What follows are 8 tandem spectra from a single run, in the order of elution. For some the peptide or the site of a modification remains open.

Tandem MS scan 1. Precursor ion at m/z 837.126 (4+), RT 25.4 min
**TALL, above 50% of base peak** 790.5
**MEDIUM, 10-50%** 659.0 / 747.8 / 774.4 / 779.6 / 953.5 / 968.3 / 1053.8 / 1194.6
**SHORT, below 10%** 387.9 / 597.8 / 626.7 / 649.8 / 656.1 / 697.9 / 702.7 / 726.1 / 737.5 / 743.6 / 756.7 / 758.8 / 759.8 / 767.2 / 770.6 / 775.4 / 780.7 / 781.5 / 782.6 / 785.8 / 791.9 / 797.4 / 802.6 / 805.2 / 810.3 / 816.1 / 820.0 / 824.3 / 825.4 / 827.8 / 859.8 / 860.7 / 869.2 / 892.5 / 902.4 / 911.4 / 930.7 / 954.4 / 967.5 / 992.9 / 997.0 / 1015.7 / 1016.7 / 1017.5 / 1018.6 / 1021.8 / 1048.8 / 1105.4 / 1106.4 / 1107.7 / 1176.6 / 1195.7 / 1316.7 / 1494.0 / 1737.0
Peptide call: no reliable match

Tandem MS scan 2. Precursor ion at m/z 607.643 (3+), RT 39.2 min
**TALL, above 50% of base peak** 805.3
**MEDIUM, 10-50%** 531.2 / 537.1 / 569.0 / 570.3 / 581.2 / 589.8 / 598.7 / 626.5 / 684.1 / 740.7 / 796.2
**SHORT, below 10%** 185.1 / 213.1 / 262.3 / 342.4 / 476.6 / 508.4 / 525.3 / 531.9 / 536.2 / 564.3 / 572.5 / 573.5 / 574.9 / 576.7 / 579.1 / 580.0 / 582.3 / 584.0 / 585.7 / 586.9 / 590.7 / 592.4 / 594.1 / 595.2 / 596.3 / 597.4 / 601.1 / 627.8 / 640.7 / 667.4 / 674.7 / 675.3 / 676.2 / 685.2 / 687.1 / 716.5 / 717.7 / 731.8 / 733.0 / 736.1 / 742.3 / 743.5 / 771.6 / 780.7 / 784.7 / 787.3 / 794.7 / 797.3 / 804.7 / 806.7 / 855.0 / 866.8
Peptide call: LVEIDN(deam)GKQREFESR, 0.90
Peak labels:
185.1,a2
213.1,b2
262.3,y2
531.2,y8-H2O^2 or y13-H2O^3
537.1,y13^3
569.0,y9^2 or b10-H2O^2
626.5,y10^2
684.1,y11^2
740.7,y12^2
742.3,b7
780.7,b13^2
805.3,y13^2

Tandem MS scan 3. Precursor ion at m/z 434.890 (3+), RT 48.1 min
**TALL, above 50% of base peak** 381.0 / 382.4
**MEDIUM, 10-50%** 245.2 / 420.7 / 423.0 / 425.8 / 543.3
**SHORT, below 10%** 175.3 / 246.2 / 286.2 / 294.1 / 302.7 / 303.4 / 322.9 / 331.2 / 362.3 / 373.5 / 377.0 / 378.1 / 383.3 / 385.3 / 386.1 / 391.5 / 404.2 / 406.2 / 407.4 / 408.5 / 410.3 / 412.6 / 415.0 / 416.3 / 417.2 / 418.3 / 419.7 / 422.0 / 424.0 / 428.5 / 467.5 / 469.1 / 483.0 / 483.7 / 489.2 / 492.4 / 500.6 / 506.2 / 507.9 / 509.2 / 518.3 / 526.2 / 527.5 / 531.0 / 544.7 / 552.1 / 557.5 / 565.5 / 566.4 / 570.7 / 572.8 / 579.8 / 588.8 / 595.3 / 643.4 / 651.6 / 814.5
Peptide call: (carb)-DLRDVGDWRK, 0.85
Peak labels:
245.2,y3^2
381.0,y6^2
382.4,y9^3
489.2,y3
543.3,b4

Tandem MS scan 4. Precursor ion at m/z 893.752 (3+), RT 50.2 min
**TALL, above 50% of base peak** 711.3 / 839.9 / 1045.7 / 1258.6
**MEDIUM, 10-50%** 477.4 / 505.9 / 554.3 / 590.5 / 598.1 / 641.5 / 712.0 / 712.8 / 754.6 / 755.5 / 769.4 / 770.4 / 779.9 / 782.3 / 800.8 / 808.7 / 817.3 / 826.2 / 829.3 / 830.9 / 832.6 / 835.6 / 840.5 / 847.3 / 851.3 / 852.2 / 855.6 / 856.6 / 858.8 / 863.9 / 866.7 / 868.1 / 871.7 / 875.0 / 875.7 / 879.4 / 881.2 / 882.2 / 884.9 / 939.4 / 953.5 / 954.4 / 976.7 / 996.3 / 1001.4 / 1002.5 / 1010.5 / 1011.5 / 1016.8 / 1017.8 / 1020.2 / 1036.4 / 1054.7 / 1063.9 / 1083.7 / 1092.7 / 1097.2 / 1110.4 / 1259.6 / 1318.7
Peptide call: GFSGLQGPP(ox)GSP(ox)GSPGEQGPSGASGPAGPR, 0.35
Peak labels:
477.4,y11^2
505.9,y12^2
554.3,y6
641.5,y7
711.3,y16^2
769.4,y9
770.4,y9 isotope
835.6,b18^2
839.9,y19^2
863.9,b19^2
953.5,y11
1001.4,b11
1002.5,b11 isotope
1010.5,y12
1011.5,y12 isotope
1020.2,b23^2
1045.7,y24^2
1063.9,b24^2
1258.6,b14
1259.6,b14 isotope

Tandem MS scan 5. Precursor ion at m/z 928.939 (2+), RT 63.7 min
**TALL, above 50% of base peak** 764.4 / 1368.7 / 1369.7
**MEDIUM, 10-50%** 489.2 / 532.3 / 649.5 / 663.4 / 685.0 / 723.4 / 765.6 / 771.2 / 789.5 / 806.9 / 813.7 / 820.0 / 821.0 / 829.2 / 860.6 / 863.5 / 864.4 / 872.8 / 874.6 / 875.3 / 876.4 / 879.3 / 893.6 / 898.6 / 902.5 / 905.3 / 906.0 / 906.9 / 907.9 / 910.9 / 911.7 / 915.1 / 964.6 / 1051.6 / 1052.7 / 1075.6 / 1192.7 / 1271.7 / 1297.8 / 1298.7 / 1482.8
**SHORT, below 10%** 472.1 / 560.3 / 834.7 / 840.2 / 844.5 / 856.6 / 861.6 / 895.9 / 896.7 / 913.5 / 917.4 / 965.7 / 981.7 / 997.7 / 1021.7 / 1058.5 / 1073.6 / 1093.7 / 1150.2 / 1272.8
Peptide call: no reliable match

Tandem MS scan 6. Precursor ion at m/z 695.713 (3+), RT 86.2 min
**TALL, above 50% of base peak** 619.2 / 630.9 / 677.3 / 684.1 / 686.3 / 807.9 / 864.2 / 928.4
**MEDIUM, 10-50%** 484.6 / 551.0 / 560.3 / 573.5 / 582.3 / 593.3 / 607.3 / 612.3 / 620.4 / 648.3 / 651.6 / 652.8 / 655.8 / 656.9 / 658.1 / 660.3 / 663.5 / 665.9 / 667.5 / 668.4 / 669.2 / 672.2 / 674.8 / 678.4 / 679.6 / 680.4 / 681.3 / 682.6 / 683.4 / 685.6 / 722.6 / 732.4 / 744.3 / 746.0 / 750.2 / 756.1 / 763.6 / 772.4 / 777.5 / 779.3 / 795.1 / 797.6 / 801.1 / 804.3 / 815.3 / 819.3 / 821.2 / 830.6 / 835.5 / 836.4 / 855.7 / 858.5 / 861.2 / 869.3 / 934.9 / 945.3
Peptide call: TEK(cam)LLETIDQLHLEFAK, 0.10; else (cam)-TEKLLETIDQLHLEFAK, 0.10; else TEKLLETIDQLH(cam)LEFAK, 0.05; else TEKLLETID(cam)QLHLEFAK, 0.05
The peaks do not settle the modification site.
Peak labels, assuming the first:
551.0,y9^2 or b9^2
607.3,y5 or y10^2
619.2,y15^3
658.1,y11^2
722.6,y12^2
744.3,y6
779.3,y13^2
835.5,y14^2
861.2,b14^2
928.4,y15^2

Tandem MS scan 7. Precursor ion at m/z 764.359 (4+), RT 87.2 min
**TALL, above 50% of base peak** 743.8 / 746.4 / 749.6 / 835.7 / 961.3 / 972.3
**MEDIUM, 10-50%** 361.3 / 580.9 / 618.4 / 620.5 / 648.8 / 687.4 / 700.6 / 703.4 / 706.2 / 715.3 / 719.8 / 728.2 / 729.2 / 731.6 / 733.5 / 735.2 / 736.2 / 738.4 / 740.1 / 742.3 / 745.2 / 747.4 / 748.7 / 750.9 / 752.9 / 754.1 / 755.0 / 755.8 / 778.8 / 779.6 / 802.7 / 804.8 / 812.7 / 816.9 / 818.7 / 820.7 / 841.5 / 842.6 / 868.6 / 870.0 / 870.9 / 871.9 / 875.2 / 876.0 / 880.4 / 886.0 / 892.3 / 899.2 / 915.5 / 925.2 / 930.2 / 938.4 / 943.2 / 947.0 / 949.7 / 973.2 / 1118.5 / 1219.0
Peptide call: (cam)-RVPDITEC(cam)KEGDVLC(cam)IYEAEMQWR, 0.35; else RVPDITE(cam)C(cam)KEGDVLC(cam)IYEAEMQWR, 0.10; else RVPD(cam)ITEC(cam)KEGDVLC(cam)IYEAEMQWR, 0.10; else RVPDITEC(cam)K(cam)EGDVLC(cam)IYEAEMQWR, 0.05
The peaks do not settle the modification site.
Peak labels, assuming the first:
361.3,y2
620.5,y4
731.6,y5-H2O
749.6,y5
820.7,y6
835.7,b14^2
868.6,b7
949.7,y7
961.3,b23^3
972.3,b16^2
1118.5,b18^2

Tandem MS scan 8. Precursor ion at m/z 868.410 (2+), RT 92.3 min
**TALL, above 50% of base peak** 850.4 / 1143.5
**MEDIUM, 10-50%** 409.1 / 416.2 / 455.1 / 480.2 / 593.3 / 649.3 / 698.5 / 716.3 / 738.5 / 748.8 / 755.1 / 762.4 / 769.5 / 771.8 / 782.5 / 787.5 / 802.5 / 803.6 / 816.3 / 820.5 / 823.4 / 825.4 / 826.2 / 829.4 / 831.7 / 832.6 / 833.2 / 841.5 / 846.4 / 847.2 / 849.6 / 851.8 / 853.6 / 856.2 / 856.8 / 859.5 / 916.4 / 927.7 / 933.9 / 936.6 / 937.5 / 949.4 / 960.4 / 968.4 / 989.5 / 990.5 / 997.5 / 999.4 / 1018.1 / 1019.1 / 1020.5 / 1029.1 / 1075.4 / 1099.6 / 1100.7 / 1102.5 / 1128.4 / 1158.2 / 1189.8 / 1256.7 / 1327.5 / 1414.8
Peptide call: E(-h2o)TADTDTAEQVIASFR, 0.30; else ET(-h2o)ADTDTAEQVIASFR, 0.25; else ETAD(-h2o)TDTAEQVIASFR, 0.10; else ETADTD(-h2o)TAEQVIASFR, 0.10
The peaks do not settle the modification site.
Peak labels, assuming the first:
409.1,y3
480.2,y4
593.3,y5
716.3,b7
762.4,y14^2
820.5,y7
859.5,prec-H2O^2
916.4,b9
949.4,y8
1020.5,y9
1143.5,b11
1256.7,b12
1327.5,b13

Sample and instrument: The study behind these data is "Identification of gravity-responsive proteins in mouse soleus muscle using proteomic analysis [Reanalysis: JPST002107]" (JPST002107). Source organism: Mus musculus. Soleus muscle proteins, apparently split into soluble and insoluble fractions, tryptic digestion, LC-MS/MS data-dependent acquisition on LTQ Orbitrap Elite; Mascot search against UniProt, 1% FDR; label-free quantification in Progenesis. Sample details: strain: C57BL/6J; material: soleus muscle; treatment: hypergravity. Digestion protease: trypsin. Acquisition was done on LTQ Orbitrap Elite. The fragment scans are low resolution (about ±0.5 m/z).